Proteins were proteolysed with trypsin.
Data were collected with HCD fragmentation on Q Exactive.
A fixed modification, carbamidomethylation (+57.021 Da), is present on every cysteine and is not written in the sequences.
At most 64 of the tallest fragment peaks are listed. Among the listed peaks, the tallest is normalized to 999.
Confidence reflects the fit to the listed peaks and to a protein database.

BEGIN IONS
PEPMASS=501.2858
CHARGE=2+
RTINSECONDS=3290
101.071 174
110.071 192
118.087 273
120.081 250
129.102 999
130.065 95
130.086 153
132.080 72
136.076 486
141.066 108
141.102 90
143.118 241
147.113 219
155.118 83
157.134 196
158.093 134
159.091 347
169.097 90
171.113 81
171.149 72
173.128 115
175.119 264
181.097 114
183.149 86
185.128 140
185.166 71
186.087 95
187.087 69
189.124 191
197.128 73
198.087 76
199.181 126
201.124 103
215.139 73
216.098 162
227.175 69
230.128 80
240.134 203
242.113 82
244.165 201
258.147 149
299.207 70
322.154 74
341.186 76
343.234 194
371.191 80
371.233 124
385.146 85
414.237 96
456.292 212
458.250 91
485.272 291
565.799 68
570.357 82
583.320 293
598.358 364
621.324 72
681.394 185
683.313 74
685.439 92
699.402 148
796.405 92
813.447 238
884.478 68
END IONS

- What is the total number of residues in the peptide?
  It contains 10 residues.

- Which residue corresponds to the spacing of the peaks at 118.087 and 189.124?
  The match is alanine (A): gap 71.037, residue mass 71.037.

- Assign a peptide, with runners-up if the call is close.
  * KVADALTNAV - confident

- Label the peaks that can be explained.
  118.087 y1+
171.113 y2-H2O+
189.124 y2+
299.207 b3+
371.191 internal ADAL
414.237 b4+
485.272 b5+
598.358 b6+
681.394 b7-H2O+
699.402 b7+
813.447 b8+
884.478 b9+

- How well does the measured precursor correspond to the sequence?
  The computed m/z is 501.2849; the error is therefore +1.7 ppm.

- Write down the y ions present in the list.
  y1 and y2.

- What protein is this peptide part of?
  Hemoglobin subunit alpha (HBA1, P69905, Homo sapiens), residues 62 to 71.

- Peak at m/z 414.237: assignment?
  The identity of the m/z 414.237 peak is b4+: the first 4 residues (KVAD), charge 1+.